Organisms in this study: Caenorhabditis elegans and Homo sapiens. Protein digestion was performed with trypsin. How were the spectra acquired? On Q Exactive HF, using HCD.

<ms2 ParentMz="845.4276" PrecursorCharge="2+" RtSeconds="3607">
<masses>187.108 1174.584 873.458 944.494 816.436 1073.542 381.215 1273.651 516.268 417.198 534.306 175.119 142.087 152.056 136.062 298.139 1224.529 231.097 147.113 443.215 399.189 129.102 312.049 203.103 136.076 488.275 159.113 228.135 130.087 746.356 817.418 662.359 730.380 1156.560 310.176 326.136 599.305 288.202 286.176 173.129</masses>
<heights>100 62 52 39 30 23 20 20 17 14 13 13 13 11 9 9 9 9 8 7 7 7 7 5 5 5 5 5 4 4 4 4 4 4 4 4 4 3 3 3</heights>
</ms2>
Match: TEK(cm)VTEAGPGGAPVYR
ID confidence: 75%
Observed mass: 1688.841 Da
Identified fragments: y12 at 1174.584, y9 at 873.458, y10 at 944.494, y8 at 816.436, y11 at 1073.542, y13 at 1273.651, b4 at 516.268, b3 at 417.198, y4 at 534.306, y1 at 175.119, b2 at 231.097, b3-H2O at 399.189, a2 at 203.103, Imm-Y at 136.076, a4 at 488.275, b6 at 746.356, y6 at 662.359, y14++ at 730.380, b12 at 1156.560, b5-H2O at 599.305, internal K(cm)V at 286.176